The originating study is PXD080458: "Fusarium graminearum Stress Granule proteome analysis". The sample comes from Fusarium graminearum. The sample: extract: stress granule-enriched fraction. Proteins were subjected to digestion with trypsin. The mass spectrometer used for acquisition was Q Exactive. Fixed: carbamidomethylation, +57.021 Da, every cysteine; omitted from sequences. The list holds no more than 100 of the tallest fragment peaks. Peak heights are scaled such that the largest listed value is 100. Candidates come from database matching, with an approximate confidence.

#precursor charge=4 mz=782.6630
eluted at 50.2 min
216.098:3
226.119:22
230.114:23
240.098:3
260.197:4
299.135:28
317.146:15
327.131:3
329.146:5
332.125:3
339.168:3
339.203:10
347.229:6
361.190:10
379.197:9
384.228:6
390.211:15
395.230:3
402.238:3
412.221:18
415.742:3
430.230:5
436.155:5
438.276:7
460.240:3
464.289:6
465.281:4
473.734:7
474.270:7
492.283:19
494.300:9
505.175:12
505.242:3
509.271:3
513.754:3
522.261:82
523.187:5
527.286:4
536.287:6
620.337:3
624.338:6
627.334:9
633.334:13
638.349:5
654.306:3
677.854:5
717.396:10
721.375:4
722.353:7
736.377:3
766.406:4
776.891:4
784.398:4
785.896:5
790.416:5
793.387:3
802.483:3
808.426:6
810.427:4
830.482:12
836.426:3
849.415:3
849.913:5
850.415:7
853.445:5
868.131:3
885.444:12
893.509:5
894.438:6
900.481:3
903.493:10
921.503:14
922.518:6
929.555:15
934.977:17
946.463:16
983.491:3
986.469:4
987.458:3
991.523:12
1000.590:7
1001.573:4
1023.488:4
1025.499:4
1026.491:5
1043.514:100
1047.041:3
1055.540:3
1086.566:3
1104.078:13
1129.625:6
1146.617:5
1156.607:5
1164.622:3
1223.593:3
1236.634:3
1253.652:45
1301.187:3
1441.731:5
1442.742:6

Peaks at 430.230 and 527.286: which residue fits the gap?
The distance between the peaks is 97.056, which fits the residue mass of proline (P), 97.053.

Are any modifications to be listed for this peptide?
No modification to report.

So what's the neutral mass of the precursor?
With 1.00728 as the proton mass, (m/z − 1.00728) × 4 = 3126.623 Da.

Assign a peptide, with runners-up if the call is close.
TQSLPPPSLPQLVAEQSTPIPPTDKDSQR
Probability correct: 99%
Alternatives: -

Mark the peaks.
390.211  y3
505.242  y4
633.334  y5
849.415  y7
946.463  y8
473.734  y8 2+
1043.514  y9
522.261  y9 2+
1156.607  y10
1253.652  y11
627.334  y11 2+
677.854  y12 2+
1441.731  y13
849.913  y15 2+
885.444  y16 2+
934.977  y17 2+
991.523  y18 2+
1055.540  y19 2+
1104.078  y20 2+
736.377  y20 3+
1301.187  y24 2+
230.114  b2
317.146  b3
430.230  b4
527.286  b5
624.338  b6
808.426  b8
921.503  b9
1146.617  b11
1025.499  y9-H2O
1026.491  y9-NH3
513.754  y9-NH3 2+
1236.634  y11-NH3
776.891  y14-NH3 2+
1047.041  y19-NH3 2+
299.135  b3-H2O
412.221  b4-H2O
509.271  b5-H2O
790.416  b8-H2O
903.493  b9-H2O
402.238  a4
893.509  a9
216.098  int. QS
226.119  int. PQ
329.146  int. AEQ
339.203  int. LPQ
379.197  int. PPPS
395.230  int. SLPP
438.276  int. PQLV
492.283  int. PPPSL
638.349  int. PQLVAE
850.415  y15 2+ 13C
1442.742  y13 13C

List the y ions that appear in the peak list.
y3, y4, y5, y7, y8, y9, y10, y11, y12, y13, y15, y16, y17, y18, y19, y20 and y24.

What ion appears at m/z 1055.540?
The peak at m/z 1055.540 is y19 2+: the last 19 residues (QLVAEQSTPIPPTDKDSQR), charge 2+.